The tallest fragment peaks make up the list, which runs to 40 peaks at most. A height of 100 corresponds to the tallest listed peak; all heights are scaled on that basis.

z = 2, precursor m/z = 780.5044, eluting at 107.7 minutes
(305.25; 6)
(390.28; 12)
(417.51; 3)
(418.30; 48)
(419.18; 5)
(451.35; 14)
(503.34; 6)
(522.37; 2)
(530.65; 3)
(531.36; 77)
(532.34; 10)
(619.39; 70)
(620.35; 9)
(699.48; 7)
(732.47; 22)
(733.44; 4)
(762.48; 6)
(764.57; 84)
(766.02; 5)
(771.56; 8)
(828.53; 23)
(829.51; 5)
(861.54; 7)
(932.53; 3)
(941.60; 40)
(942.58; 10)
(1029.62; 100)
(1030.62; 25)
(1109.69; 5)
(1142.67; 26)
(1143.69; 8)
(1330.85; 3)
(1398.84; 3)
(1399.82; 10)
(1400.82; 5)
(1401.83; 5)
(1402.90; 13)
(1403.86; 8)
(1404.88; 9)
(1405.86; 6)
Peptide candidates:
1. (tmtpro)-LLPAELPAK(tmtpro) (high, 99%)
Elemental formula: C61[13C]14H128N12[15N]4O18
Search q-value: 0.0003
From protein: DNA-dependent protein kinase catalytic subunit (PRKDC, P78527)
Location: 2900-2908
Protein's organism: Homo sapiens
Marked peaks: 390.28 = a(1), 418.30 = b(1), 419.18 = b(1)+i, 451.35 = y(1), 503.34 = a(2), 522.37 = y(2), 531.36 = b(2), 532.34 = b(2)+i, 619.39 = y(3), 620.35 = y(3)+i, 699.48 = b(4), 732.47 = y(4), 733.44 = y(4)+i, 771.56 = precursor-H2O^2, 828.53 = b(5), 829.51 = b(5)+i, 861.54 = y(5), 932.53 = y(6), 941.60 = b(6), 942.58 = b(6)+i, 1029.62 = y(7), 1030.62 = y(7)+i, 1109.69 = b(8), 1142.67 = y(8), 1143.69 = y(8)+i

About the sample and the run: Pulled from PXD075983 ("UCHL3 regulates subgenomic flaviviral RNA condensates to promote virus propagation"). Organism: Homo sapiens. Conditions of this sample: strain: HEK293; material: streptavidin pulldown of cell lysate; extract: biotinylated proteins (BASU proximity labelling, streptavidin enrichment); mixed conditions: ZIKV sfRNA-BoxB or control RNA motif, Zika virus or mock infection. The protein sample was treated with trypsin for digestion. Fragmentation by CID; spectra measured on Q Exactive HF. Fragment tolerance: 0.5 m/z.